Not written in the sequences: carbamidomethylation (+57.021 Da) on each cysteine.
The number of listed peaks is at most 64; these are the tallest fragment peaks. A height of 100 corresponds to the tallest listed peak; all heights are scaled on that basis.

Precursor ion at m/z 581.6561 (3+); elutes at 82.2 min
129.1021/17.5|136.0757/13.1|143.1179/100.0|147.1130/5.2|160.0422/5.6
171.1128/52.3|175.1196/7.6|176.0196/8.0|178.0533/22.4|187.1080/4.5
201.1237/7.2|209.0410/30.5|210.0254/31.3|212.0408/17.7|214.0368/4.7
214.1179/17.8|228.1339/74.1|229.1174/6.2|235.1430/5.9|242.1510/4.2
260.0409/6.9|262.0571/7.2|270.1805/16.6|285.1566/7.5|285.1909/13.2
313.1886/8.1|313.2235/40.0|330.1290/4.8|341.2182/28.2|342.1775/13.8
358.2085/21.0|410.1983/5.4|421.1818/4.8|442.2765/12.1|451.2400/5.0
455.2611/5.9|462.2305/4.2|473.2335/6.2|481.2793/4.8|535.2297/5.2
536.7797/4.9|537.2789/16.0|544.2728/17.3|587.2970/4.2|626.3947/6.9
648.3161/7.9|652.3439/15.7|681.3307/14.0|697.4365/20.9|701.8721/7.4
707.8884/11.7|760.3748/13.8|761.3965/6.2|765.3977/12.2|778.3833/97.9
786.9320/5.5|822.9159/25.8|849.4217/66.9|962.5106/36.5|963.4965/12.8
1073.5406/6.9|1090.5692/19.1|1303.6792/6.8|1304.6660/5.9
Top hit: AVGLVGGVQLAPHADGPGK (99%)
Mods: none
Molecular formula: C77H127N23O23
Monoisotopic mass: 1741.9475 Da
Share of listed intensity explained: 68%
Cleavages seen: 13 of 18
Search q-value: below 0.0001
Protein match: Probable pyridoxal-dependent aminotransferase (PA5313, Q9HTP1)
Protein positions: 374-392
Residues the ladder does not order: A1-V2, G6-V8, G16-G18
Explained peaks:
129.1021/17.5 [y1-H2O]|136.0757/13.1 [?]|143.1179/100.0 [a2]|147.1130/5.2 [y1]|160.0422/5.6 [?]
171.1128/52.3 [b2]|175.1196/7.6 [?]|176.0196/8.0 [?]|178.0533/22.4 [?]|187.1080/4.5 [y2-NH3]
201.1237/7.2 [?]|209.0410/30.5 [?]|210.0254/31.3 [?]|212.0408/17.7 [?]|214.0368/4.7 [?]
214.1179/17.8 [internal-VGG]|228.1339/74.1 [b3]|229.1174/6.2 [?]|235.1430/5.9 [?]|242.1510/4.2 [internal-QL]
260.0409/6.9 [?]|262.0571/7.2 [?]|270.1805/16.6 [internal-VGL]|285.1566/7.5 [internal-GVQ]|285.1909/13.2 [?]
313.1886/8.1 [internal-QLA]|313.2235/40.0 [a4]|330.1290/4.8 [?]|341.2182/28.2 [b4]|342.1775/13.8 [internal-GGVQ]
358.2085/21.0 [y4]|410.1983/5.4 [?]|421.1818/4.8 [internal-PHAD]|442.2765/12.1 [?]|451.2400/5.0 [?]
455.2611/5.9 [?]|462.2305/4.2 [?]|473.2335/6.2 [y5]|481.2793/4.8 [?]|535.2297/5.2 [?]
536.7797/4.9 [y11-H2O 2+]|537.2789/16.0 [y11-NH3 2+]|544.2728/17.3 [y6]|587.2970/4.2 [?]|626.3947/6.9 [?]
648.3161/7.9 [?]|652.3439/15.7 [y14 2+]|681.3307/14.0 [y7]|697.4365/20.9 [?]|701.8721/7.4 [y15 2+]
707.8884/11.7 [?]|760.3748/13.8 [y8-H2O]|761.3965/6.2 [?]|765.3977/12.2 [?]|778.3833/97.9 [y8]
786.9320/5.5 [y17 2+]|822.9159/25.8 [?]|849.4217/66.9 [y9]|962.5106/36.5 [y10]|963.4965/12.8 [?]
1073.5406/6.9 [y11-NH3]|1090.5692/19.1 [y11]|1303.6792/6.8 [y14]|1304.6660/5.9 [?]

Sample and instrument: In terms of species, the sample is from Pseudomonas aeruginosa PAO1. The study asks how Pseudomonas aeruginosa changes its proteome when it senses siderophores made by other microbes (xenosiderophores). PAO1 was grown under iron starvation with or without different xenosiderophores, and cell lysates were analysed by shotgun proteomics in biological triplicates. Experimental condition: strain: PAO1; material: cell lysate; medium: iron-starvation medium. Digestion protease: trypsin. Data were collected on Q Exactive.